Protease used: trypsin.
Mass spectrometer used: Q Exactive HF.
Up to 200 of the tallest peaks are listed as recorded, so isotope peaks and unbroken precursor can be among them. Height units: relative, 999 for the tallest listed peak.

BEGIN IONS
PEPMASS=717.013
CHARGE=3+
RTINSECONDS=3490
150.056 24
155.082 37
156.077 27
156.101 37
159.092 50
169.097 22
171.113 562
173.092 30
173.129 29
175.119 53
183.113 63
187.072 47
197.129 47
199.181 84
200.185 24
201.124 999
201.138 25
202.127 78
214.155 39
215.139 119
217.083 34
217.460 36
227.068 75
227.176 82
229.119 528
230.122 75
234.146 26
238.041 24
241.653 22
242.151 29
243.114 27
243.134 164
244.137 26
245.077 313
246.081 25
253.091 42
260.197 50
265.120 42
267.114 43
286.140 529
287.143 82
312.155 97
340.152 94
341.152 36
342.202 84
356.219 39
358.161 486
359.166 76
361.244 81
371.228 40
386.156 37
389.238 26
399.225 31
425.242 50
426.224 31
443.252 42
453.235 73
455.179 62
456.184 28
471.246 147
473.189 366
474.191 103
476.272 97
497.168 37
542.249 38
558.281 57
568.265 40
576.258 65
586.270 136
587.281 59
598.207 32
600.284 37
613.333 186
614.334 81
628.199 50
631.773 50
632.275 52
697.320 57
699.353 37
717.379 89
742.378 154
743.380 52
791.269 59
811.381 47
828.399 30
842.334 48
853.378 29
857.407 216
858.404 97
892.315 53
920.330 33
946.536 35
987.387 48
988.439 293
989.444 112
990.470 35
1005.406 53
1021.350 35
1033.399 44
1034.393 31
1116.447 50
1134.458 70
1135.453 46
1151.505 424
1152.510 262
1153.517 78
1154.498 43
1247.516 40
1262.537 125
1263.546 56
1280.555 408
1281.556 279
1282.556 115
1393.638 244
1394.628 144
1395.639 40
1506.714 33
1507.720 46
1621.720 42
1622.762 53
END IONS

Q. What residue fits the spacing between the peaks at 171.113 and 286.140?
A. Observed 115.027, residue mass 115.027, matched to aspartate (D).

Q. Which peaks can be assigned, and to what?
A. b2 (171.113) | b3 (286.140) | DIE internal (358.161) | y9 (1151.505) | y10 (1280.555) | DIED internal (473.189) | y8 (988.439) | y10 13C (1281.556) | y9 13C (1152.510) | y11 (1393.638) | y7 (857.407) | y5 (613.333) | y6 (742.378) | IDIE internal (471.246) | y10-H2O (1262.537) | y10 13C2 (1282.556) | y8 13C (989.444) | DIED internal 13C (474.191) | y7 13C (858.404) | y4 (476.272) | DIE-H2O internal (340.152) | IDI internal (342.202) | b3 13C (287.143) | y5 13C (614.334) | y3 (361.244) | y9 13C2 (1153.517) | DIE internal 13C (359.166) | y9²⁺ (576.258) | y11²⁺ (697.320) | y10-H2O 13C (1263.546) | y6 13C (743.380) | y10-NH3²⁺ (632.275) | y2 (260.197) | y10-H2O²⁺ (631.773) | y13²⁺ (811.381) | y12 13C (1507.720) | a4 (371.228) | LLE internal (356.219) | DIE-H2O internal 13C (341.152) | y12 (1506.714) | b4 (399.225)

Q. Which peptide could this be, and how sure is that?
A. GIDIEDLLEYMDEHDTIK
Match confidence: 99%
Next best: n/a

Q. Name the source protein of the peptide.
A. Glutamate dehydrogenase (L7WUX4, Locusta migratoria), residues 323 to 340.

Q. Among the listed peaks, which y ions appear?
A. y2, y3, y4, y5, y6, y7, y8, y9, y10, y11, y12 and y13.

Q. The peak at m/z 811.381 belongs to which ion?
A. m/z 811.381 = y13²⁺; the last 13 residues (DLLEYMDEHDTIK), charge 2+.